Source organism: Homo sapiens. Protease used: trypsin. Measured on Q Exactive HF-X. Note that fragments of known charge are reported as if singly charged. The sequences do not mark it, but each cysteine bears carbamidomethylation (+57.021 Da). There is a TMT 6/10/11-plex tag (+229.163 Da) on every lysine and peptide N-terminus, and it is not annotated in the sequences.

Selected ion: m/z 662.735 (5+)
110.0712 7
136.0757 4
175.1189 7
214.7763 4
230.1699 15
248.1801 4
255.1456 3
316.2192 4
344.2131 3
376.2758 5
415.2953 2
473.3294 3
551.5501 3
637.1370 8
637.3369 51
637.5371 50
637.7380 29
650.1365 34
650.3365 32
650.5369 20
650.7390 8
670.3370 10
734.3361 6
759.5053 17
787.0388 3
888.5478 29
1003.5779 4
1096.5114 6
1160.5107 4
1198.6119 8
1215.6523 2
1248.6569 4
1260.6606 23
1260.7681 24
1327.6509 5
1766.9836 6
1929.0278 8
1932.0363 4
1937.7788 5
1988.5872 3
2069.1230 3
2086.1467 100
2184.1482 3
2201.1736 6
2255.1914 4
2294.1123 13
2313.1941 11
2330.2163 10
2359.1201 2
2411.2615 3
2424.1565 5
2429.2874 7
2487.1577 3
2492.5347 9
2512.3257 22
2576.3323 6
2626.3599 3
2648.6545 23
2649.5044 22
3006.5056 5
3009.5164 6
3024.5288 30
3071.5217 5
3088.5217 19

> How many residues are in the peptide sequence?
20 residues.

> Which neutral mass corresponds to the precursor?
3308.639 Da, obtained as 5 × (m/z − 1.00728).

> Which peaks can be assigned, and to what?
immonium Y 136.0757, y1 175.1189, whole tag 230.1699, a1 316.2192, b1 344.2131, b4-CH4SO 670.3370, b4 734.3361, y4 759.5053, y5 888.5478, y6 1003.5779, b8-CH4SO 1160.5107, y10 1766.9836, y12-NH3 2069.1230, y12 2086.1467, y13-NH3 2184.1482, y13 2201.1736, y14-NH3 2313.1941, y14 2330.2163, y15-H2O 2411.2615, y15 2429.2874, b16-CH4SO 2487.1577, y16-CH4SO 2512.3257, y16 2576.3323, b19-CH4SO 3071.5217

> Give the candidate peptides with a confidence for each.
NM(ox)QDM(ox)VEDYRNKYEDEINKR
Chance of being right: 99%

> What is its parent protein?
Keratin, type II cytoskeletal 1 (KRT1, P04264), residues 258 to 277.